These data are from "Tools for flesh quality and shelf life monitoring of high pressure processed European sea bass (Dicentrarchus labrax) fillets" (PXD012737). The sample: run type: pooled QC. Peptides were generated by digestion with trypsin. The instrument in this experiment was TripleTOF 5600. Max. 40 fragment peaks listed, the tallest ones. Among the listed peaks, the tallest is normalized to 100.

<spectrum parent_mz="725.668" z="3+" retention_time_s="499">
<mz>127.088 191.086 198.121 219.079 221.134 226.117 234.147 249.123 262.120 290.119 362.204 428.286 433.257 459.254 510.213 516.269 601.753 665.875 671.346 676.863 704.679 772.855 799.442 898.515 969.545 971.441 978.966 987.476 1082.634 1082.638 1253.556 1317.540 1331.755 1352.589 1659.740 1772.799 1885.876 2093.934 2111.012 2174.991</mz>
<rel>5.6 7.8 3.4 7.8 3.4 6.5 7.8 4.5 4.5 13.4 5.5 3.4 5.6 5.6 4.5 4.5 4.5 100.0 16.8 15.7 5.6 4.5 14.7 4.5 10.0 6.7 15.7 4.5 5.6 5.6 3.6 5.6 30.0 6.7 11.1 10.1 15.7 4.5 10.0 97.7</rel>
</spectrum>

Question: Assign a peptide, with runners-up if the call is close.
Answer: M(ox)AALIDKVDEERYDM(ox)ESK (prob. 0.99)

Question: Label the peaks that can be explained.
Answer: a2 at 191.086, b2 at 219.079, y2 at 234.147, a3 at 262.120, b3 at 290.119, y4 at 510.213, y9++ at 601.753, y12++ at 772.855, b16++ at 971.441, y16++ at 978.966, y10 at 1317.540, y13 at 1659.740, y14 at 1772.799, y15 at 1885.876